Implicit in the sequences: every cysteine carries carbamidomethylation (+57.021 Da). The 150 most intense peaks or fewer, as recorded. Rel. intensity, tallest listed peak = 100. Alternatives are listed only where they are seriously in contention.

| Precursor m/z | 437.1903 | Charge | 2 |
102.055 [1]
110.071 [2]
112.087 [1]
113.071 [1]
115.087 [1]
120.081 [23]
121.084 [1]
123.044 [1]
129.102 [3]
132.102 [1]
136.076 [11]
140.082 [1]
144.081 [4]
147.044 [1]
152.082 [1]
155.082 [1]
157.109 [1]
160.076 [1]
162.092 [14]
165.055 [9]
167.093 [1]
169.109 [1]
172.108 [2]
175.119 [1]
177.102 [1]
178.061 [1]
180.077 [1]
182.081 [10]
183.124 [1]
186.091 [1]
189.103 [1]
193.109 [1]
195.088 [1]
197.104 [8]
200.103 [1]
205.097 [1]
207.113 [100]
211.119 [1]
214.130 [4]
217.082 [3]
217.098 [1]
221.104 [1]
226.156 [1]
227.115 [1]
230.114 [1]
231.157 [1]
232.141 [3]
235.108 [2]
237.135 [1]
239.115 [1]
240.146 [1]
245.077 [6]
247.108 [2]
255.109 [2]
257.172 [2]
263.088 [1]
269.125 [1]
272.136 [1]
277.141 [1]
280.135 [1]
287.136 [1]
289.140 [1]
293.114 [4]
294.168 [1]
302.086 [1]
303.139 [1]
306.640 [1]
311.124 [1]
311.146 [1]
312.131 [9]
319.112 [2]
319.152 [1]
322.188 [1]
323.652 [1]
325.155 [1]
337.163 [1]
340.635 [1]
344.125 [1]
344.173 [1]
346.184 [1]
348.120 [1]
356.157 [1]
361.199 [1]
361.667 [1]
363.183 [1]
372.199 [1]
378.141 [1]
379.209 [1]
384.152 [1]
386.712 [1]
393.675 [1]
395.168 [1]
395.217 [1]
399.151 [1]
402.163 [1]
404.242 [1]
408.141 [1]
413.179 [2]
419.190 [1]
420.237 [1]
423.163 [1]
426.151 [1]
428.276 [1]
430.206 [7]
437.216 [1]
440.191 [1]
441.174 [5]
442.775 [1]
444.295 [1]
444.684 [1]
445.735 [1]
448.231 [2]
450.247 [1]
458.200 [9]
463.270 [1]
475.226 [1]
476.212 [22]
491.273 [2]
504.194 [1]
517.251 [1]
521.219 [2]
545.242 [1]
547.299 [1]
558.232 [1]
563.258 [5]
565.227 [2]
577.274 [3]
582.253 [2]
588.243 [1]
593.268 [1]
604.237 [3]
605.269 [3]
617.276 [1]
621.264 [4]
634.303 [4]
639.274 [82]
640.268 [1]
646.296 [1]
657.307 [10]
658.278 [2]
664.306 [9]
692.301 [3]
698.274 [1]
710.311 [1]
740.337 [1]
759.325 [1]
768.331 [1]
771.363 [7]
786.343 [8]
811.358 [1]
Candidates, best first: {"SFGRDEY": "confident"}
Elemental formula: C38H52N10O14 | Matched intensity: 62% | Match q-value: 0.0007 | Protein: Sphingosine-1-phosphate lyase (spl-1, Q9Y194) | Protein positions: 404-410 | Protein's organism: Caenorhabditis elegans | Measured neutral mass: 872.366 Da | Stretches of unproven order: none
Peak labels: E immonium at 102.055, R-NH3 immonium at 112.087, F immonium at 120.081, F immonium iso1 at 121.084, Y immonium at 136.076, int. FG-CO at 177.102, y1 at 182.081, int. FG at 205.097, a2 at 207.113, int. GR at 214.130, int. DE-CO at 217.082, b2-H2O at 217.098, b2 at 235.108, int. DE at 245.077, int. RD at 272.136, y2-H2O at 293.114, y2 at 311.124, int. FGR at 361.199, y6(2+) at 393.675, y3-H2O at 408.141, a4 at 420.237, y3 at 426.151, b4 at 448.231, int. GRDE at 458.200, b5-H2O at 545.242, b5 at 563.258, y4-NH3 at 565.227, y4 at 582.253, y5-H2O at 621.264, y5 at 639.274, a6 at 664.306, b6 at 692.301, y6-H2O at 768.331, y6 at 786.343

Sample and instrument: The sample derives from Caenorhabditis elegans. The enzyme used for digestion was chymotrypsin.